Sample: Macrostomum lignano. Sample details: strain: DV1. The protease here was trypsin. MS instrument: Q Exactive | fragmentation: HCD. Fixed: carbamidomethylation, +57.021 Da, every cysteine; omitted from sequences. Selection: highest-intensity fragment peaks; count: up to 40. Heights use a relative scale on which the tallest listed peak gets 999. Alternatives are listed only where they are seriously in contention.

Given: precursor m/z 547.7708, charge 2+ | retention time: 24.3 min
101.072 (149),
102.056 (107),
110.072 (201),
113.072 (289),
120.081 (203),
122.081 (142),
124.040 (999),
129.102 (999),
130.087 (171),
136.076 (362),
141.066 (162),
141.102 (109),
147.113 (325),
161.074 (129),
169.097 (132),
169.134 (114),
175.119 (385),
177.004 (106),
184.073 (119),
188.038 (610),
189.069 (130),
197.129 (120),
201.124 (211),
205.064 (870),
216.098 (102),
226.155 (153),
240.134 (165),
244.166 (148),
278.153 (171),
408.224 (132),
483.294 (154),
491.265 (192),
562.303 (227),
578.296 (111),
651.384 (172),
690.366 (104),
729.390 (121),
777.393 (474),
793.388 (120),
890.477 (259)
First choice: GM[+15.9949]ISQAGGVMK
Match confidence: 99%
Mods: oxidation on M2 | Cleavages seen: 7 of 10 | Observed mass: 1093.527 Da
Annotated peaks:
101.072 (149) imm(Q),
102.056 (107) unknown,
110.072 (201) unknown,
113.072 (289) unknown,
120.081 (203) unknown,
122.081 (142) unknown,
124.040 (999) unknown,
129.102 (999) y1-H2O,
130.087 (171) y1-NH3,
136.076 (362) unknown,
141.066 (162) b2-CH4SO,
141.102 (109) unknown,
147.113 (325) y1,
161.074 (129) unknown,
169.097 (132) unknown,
169.134 (114) unknown,
175.119 (385) unknown,
177.004 (106) unknown,
184.073 (119) unknown,
188.038 (610) unknown,
189.069 (130) unknown,
197.129 (120) unknown,
201.124 (211) unknown,
205.064 (870) b2,
216.098 (102) unknown,
226.155 (153) unknown,
240.134 (165) unknown,
244.166 (148) unknown,
278.153 (171) y2,
408.224 (132) unknown,
483.294 (154) unknown,
491.265 (192) y5,
562.303 (227) y6,
578.296 (111) unknown,
651.384 (172) unknown,
690.366 (104) y7,
729.390 (121) unknown,
777.393 (474) y8,
793.388 (120) unknown,
890.477 (259) y9